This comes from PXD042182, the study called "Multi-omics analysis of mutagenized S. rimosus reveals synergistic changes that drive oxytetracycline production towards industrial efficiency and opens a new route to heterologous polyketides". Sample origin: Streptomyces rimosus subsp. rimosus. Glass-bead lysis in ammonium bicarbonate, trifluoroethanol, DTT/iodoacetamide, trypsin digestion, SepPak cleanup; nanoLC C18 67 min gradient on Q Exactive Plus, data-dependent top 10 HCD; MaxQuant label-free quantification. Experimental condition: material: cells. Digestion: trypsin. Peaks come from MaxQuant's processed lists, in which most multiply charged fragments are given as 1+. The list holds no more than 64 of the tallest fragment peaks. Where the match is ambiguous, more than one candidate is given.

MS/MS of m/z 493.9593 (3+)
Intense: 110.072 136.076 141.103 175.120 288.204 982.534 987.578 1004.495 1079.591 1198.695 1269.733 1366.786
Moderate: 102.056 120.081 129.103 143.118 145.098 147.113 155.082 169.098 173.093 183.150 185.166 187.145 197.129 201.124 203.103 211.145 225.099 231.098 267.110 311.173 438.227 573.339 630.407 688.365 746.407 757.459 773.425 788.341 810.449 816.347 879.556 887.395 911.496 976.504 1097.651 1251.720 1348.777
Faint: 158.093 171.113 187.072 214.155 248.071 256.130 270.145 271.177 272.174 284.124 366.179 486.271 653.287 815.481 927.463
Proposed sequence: LPATASVLRPADLR, probable, 90%
Precursor mass error: -0.6 ppm
Matched intensity: 39%
Protein: NB-ARC domain protein (SRIMR7_12925, A0ABY3YYC4)
Order taken from the database: A5-D12
Peak identities:
mz,ion
288.204,y2
1269.733,y12
1198.695,y11
1366.786,y13
175.120,y1
183.150,a2
1097.651,y10
1348.777,y13-H2O
1251.720,y12-H2O
211.145,b2
284.124,internal PAD
270.145,internal PAT
158.093,y1-NH3
271.177,y2-NH3